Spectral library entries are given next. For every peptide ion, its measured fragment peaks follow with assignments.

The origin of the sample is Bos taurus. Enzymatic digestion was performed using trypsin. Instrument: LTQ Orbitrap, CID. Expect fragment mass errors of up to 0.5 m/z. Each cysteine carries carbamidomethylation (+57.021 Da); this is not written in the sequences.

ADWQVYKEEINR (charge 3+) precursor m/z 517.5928
187.2; 12 = b2
214.7; 3
246.0; 7
352.8; 1
394.8; 2
402.3; 5 = y3
423.7; 2
440.8; 1
442.5; 2
444.3; 3
445.7; 2
450.1; 6
455.7; 4
476.5; 7 = y7(2+)
481.6; 4
486.4; 1
488.5; 3
491.0; 2
526.0; 2
531.1; 2 = y4
546.2; 6
547.2; 3
575.2; 2
581.0; 2
582.9; 1
586.9; 2
588.6; 3
589.5; 2
590.2; 3
595.6; 9
596.4; 2
600.4; 2 = b5
603.9; 8
604.6; 4
605.6; 2
618.0; 2
636.0; 2
639.5; 3
641.1; 4
642.5; 2
644.4; 2
645.7; 1
652.9; 15
653.6; 6
655.3; 1
659.4; 9
660.2; 9 = y5
661.9; 2
668.6; 100
669.6; 5
673.8; 1
683.1; 20 = y10(2+)
693.4; 1
702.2; 3
703.2; 1
711.5; 2
725.1; 11
725.7; 3
763.7; 2
824.6; 2
905.4; 2
961.5; 1
1090.7; 3
1091.8; 1
Match confidence: 99%

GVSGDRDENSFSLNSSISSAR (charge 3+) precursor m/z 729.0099
333.2; 26 = y3
420.3; 42 = y4
459.1; 15
533.2; 51 = y5
565.5; 14
573.7; 23
583.0; 18 = b11(2+)
608.6; 16
616.0; 14
618.0; 17
620.4; 61 = y6
624.7; 36
626.4; 27 = b12(2+)
651.1; 17
661.0; 15
665.4; 43
669.0; 13
673.7; 15
674.7; 32
679.5; 16
680.7; 15
683.0; 31 = b13(2+)
689.5; 21 = y7-H2O
694.3; 19
695.6; 24
696.4; 12
740.0; 13 = b14(2+)
757.3; 21
760.3; 13
774.5; 12
775.3; 15
783.5; 50 = b15(2+)
801.1; 46
804.1; 63
805.1; 14
810.6; 14
818.4; 34
821.6; 100 = y8
822.7; 16 = y8 13C
827.8; 12
856.6; 16
857.8; 18
861.3; 16
865.4; 21
866.1; 17
869.7; 16
873.0; 14
874.8; 40
883.7; 33 = b17(2+)
886.9; 13
900.9; 13
909.5; 16
918.0; 75
918.8; 27
927.3; 59 = b18(2+)
934.8; 15
945.4; 12
989.4; 16
998.1; 17
999.0; 22
1006.0; 17 = b20(2+) or y19-H2O(2+)
1008.2; 19
1015.2; 37 = y19(2+)
1021.7; 25 = y10
Match confidence: 99%